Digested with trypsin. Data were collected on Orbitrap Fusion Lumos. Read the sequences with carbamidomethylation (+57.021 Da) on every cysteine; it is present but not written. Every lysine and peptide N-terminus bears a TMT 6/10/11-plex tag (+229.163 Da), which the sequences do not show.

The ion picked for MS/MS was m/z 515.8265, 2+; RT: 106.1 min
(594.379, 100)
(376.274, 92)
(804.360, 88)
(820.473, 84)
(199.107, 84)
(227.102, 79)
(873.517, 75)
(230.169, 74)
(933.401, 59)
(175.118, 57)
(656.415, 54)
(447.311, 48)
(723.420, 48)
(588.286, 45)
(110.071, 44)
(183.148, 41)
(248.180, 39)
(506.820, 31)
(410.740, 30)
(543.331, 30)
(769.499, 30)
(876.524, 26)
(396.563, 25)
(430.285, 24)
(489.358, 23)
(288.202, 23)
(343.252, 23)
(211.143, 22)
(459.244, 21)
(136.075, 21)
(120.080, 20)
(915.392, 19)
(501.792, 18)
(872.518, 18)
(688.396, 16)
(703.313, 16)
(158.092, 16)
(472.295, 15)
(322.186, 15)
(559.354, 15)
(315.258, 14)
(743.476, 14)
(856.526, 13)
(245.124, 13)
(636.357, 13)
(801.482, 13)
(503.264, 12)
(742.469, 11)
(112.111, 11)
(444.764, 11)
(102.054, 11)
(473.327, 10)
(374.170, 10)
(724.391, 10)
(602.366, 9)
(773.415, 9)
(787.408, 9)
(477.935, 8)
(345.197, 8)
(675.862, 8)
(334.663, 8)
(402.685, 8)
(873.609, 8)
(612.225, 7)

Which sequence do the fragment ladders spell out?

The precursor, m/z 515.8265 with charge state 2+, has neutral mass 1029.638 Da.

y series, read from the C-terminus, starting from water plus a proton (19.018):
y1 175.118: +156.100 = R
y ion 559.354: +384.236 = a stretch that the mass alone does not identify
y ion 688.396: +129.042 = E
End of the y ladder to MH+: 342.25 = L/I with the terminal +229.16

Reading the b ions from the N-terminus, with a proton (1.007) as the start:
b1 343.252: +342.245 = L/I with the terminal +229.16
b2 472.295: +129.043 = E
b3 543.331: +71.036 = A
b4 656.415: +113.084 = L/I
b5 769.499: +113.084 = L/I
b6 856.526: +87.027 = S
Between the last b ion and the whole peptide (MH+ - H2O): 156.11 = R

For the matched peptide, LEALLSR, the calculated mass is 1029.639 Da. The mass differences alone cannot distinguish L from I.

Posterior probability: 0.95
Assignments: 102.054 -> imm E; 158.092 -> y1-17; 175.118 -> y1; 230.169 -> cleaved tag; 245.124 -> y2-17; 315.258 -> a1; 343.252 -> b1; 472.295 -> b2; 506.820 -> precursor-18(2+); 543.331 -> b3; 559.354 -> y5; 656.415 -> b4; 688.396 -> y6; 769.499 -> b5; 856.526 -> b6